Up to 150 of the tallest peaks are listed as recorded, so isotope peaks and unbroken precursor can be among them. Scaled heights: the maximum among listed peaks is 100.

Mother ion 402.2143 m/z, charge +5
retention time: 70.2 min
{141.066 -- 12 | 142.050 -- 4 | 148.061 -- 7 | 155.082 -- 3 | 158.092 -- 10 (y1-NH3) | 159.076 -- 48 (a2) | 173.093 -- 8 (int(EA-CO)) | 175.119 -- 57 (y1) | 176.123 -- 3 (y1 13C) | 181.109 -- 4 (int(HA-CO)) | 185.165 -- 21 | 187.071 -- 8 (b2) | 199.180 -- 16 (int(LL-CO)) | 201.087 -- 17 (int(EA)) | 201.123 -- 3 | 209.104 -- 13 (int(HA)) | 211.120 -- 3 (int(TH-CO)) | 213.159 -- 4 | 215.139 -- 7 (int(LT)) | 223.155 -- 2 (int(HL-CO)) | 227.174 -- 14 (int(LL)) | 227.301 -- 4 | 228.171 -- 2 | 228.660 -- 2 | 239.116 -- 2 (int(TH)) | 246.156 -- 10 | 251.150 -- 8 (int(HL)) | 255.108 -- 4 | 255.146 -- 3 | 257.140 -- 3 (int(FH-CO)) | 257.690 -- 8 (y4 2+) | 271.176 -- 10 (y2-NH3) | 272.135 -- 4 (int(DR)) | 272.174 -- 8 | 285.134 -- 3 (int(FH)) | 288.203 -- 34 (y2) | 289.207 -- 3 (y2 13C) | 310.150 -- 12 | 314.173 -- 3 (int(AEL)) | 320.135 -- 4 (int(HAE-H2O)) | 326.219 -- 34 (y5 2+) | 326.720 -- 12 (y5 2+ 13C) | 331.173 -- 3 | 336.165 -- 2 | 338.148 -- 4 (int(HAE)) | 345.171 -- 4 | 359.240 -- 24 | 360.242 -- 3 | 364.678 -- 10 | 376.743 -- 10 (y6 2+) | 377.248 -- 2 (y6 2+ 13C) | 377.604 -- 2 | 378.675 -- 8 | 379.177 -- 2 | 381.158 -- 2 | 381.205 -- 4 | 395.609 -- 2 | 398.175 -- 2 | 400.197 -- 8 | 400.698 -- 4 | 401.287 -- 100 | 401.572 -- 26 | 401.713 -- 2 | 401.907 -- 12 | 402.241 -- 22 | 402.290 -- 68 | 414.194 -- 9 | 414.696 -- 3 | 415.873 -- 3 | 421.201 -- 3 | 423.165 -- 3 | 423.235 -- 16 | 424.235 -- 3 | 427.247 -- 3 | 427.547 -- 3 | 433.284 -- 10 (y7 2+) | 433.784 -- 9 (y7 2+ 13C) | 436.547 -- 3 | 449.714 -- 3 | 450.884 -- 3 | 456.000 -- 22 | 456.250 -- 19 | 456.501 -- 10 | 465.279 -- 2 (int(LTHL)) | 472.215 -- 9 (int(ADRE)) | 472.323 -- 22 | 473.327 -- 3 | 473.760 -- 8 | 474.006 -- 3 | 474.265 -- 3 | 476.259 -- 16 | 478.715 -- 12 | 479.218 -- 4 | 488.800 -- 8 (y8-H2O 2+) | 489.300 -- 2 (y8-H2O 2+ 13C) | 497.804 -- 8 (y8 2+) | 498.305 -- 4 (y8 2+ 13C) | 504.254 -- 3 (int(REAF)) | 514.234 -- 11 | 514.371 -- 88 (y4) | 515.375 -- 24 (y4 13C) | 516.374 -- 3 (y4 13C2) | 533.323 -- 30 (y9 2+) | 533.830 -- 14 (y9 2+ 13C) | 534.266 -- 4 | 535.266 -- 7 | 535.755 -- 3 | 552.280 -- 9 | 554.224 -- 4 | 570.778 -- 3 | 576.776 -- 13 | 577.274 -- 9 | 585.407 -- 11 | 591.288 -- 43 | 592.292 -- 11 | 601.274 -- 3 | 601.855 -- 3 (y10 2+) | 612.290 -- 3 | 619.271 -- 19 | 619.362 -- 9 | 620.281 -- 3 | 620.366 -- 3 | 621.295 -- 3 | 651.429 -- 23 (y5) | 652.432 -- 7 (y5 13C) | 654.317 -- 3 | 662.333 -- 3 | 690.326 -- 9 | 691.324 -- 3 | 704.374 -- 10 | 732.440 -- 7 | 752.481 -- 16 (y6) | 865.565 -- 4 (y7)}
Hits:
1. DADREAFHAELTHLLLR (confidence 0.99)
Mods: none; Mass error: +0.9 ppm; Intensity explained: 44%; From protein: Vitamin B12-dependent ribonucleotide reductase (MXAN_2925, Q1D887)

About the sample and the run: Organism of origin: Myxococcus xanthus DK 1622. The sample: strain: DK1622 derivative. The peptides result from digestion with trypsin. MS used: Q Exactive.